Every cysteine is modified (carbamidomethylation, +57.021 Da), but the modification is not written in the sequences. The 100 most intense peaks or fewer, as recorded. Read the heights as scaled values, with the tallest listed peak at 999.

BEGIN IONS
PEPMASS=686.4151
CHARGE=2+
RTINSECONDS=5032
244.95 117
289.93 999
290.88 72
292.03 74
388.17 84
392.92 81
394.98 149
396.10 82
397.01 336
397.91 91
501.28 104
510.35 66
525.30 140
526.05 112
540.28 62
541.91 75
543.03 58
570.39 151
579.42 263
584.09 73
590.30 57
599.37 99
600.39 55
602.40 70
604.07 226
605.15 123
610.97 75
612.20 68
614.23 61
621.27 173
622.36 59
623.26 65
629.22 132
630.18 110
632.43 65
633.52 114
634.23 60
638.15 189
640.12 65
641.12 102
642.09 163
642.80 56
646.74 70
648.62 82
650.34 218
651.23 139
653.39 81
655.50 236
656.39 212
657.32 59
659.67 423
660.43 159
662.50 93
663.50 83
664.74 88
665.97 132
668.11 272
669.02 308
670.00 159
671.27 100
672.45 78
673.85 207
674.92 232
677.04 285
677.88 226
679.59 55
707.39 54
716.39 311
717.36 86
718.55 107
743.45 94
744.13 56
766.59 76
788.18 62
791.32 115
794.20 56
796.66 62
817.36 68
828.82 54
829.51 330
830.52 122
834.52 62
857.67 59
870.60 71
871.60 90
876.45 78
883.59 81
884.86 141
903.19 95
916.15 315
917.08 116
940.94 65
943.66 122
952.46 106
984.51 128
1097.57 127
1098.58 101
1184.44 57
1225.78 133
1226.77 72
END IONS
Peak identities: 388.17 = y3 +LQK, 501.28 = y4 +L, 629.22 = y5 +Q, 716.39 = y6 +S, 829.51 = y7 +I, 579.42 = y10++ +QSL, 743.45 = b7, 871.60 = b8 +Q, 984.51 = b9 +L, 1097.57 = b10 +L, 1225.78 = b11 +Q, 525.30 = b5-H2O, 717.36 = y6 M+1, 830.52 = y7 M+1, 1098.58 = b10 M+1, 1226.77 = b11 M+1
Proposed peptide: TIQSLISQLLQK (confidence 99%)
PTMs: none
Molecular formula: C61H110N16O19
Bond coverage: 8 of 11
Measured neutral mass: 1370.816 Da
Stretches of unproven order: T1-I2, Q3-L5

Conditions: Proteolysis: trypsin. The method of fragmentation was CID. The fragment scans are low resolution (about ±0.5 m/z).